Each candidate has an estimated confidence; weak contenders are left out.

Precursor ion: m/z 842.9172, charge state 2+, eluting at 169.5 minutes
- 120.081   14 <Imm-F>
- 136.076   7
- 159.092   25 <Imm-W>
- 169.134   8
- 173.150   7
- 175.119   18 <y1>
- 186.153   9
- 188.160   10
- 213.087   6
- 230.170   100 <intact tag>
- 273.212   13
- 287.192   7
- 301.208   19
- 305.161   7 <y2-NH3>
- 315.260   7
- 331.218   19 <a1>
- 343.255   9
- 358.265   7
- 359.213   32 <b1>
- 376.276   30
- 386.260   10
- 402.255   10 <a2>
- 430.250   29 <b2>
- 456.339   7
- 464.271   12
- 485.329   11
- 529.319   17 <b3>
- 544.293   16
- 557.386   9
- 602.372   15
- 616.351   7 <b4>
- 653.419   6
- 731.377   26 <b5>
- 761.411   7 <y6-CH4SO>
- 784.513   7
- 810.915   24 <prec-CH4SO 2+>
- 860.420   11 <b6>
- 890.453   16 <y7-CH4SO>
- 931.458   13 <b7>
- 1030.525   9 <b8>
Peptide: (tmt)-EAVSDEAVM(ox)WFR
Est. probability: 90%
Lower-ranked matches: (tmt)-EAVSDEAVMW(ox)FR (prob. 5%)
PTMs: a TMT 6/10/11-plex tag on the N-terminus and oxidation on M9; Calculated monoisotopic mass: 1683.8129 Da; Intensity explained: 62%; Backbone bonds with an ion: 9 of 11; Precursor neutral mass: 1683.820 Da; Order taken from the database: M9-F11

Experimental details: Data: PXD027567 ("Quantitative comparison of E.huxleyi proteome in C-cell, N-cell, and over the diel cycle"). Sample species: Emiliania huxleyi. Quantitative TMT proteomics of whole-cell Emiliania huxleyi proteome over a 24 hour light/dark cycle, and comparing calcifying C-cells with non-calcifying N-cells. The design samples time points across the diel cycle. enzyme=trypsin. The instrument in this experiment was Q Exactive HF; ions were fragmented by HCD.